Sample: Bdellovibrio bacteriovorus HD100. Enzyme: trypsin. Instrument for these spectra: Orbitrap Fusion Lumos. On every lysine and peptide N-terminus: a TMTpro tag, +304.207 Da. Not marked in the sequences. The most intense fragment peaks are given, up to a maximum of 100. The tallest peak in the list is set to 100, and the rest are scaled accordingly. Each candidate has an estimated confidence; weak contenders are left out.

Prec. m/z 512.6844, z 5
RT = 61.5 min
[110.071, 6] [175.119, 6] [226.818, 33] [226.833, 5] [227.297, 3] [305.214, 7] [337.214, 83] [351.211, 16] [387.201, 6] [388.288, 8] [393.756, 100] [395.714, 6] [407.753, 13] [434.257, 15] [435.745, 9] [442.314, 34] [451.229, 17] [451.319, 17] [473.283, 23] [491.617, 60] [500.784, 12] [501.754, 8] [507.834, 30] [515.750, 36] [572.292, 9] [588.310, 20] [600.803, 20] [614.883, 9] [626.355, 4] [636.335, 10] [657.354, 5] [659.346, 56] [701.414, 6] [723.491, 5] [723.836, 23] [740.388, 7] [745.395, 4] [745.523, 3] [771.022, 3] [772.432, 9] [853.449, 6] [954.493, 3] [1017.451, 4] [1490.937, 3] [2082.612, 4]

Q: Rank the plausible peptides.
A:
  EMAHQELGMDVMKK (very strong, 99%)

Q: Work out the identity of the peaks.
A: 451.319: y1, 442.314: y2++, 507.834: y3++, 614.883: y5++, 434.257: b1, 636.335: b3, 387.201: b4++, 451.229: b5++, 515.750: b6++, 572.292: b7++, 600.803: b8++, 723.836: b10++, 110.071: imm. H, 305.214: whole tag

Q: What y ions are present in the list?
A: y1, y2, y3 and y5.